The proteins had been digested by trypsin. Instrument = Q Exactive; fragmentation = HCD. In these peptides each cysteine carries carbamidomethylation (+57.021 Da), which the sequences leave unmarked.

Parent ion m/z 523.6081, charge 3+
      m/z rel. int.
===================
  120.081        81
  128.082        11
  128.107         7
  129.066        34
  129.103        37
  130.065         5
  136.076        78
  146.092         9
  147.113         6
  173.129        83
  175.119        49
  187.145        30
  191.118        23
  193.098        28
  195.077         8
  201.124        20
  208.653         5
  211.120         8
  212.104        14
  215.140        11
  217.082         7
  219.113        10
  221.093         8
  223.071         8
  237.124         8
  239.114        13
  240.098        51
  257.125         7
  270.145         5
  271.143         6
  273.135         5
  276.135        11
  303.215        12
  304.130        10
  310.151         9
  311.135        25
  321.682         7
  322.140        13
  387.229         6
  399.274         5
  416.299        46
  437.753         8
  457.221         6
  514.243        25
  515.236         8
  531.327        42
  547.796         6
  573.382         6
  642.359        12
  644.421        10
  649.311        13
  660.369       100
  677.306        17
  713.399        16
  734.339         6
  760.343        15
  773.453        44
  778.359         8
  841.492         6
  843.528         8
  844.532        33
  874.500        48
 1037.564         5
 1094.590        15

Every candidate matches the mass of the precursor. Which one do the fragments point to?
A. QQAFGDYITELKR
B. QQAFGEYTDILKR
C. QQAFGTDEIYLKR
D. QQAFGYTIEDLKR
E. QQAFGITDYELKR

Candidate D: QQAFGYTIEDLKR.

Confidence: near certain, 99%
Peak annotations:
660.369 y5
120.081 imm(F)
136.076 imm(Y)
240.098 b2-NH3
175.119 y1
874.500 y7
416.299 y3
773.453 y6
531.327 y4
187.145 internal TI-CO
193.098 internal GY-CO
514.243 b5-H2O
311.135 b3-NH3
191.118 internal AF-CO
677.306 b6-H2O
1094.590 y9
239.114 b2-H2O
322.140 internal GYT
642.359 y5-H2O
303.215 y2
215.140 internal TI
276.135 internal AFG
219.113 internal AF
304.130 internal GYT-H2O
310.151 b3-H2O
437.753 y7++
221.093 internal GY
778.359 b7-H2O
321.682 y5-H2O++
257.125 b2
387.229 y6++
547.796 y9++
457.221 b4-H2O
208.653 y3++
399.274 y3-NH3
1037.564 y8